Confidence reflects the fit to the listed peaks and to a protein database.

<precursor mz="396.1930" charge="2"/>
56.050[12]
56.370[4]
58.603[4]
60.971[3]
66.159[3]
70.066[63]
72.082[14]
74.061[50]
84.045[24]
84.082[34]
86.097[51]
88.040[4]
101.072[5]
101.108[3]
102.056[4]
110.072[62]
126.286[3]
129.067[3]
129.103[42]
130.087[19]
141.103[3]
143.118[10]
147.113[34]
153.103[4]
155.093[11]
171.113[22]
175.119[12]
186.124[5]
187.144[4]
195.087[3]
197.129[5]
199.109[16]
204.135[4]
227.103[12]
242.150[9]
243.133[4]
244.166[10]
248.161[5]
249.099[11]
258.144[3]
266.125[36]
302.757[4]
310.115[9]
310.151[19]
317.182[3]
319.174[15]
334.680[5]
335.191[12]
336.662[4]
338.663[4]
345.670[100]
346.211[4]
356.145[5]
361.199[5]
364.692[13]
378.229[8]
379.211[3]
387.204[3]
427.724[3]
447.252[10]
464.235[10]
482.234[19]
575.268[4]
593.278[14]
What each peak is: 147.113 y1 +K; 248.161 y2 +T; 335.191 y3 +S; 464.235 y4 +E; 593.278 y5 +E; 345.670 y6++ +P; 199.109 b2 +TP; 129.103 y1-H2O; 130.087 y1-NH3; 317.182 y3-H2O; 575.268 y5-H2O; 336.662 y6-H2O++; 74.061 a1; 171.113 a2; 356.145 internal PEE; 70.066 immonium P; 84.045 immonium E-H2O; 84.082 immonium K-NH3; 101.108 immonium K; 102.056 immonium E
Likeliest peptide: TPEESTK (0.99)
Monoisotopic mass: 790.3709 Da; Intensity explained: 52%; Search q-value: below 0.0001; Species: Drosophila melanogaster

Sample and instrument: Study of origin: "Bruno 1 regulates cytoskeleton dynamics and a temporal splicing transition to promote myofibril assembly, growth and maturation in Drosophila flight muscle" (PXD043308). The sample under study is from Drosophila melanogaster. Digested with trypsin. Which instrument and fragmentation? Q Exactive HF and HCD.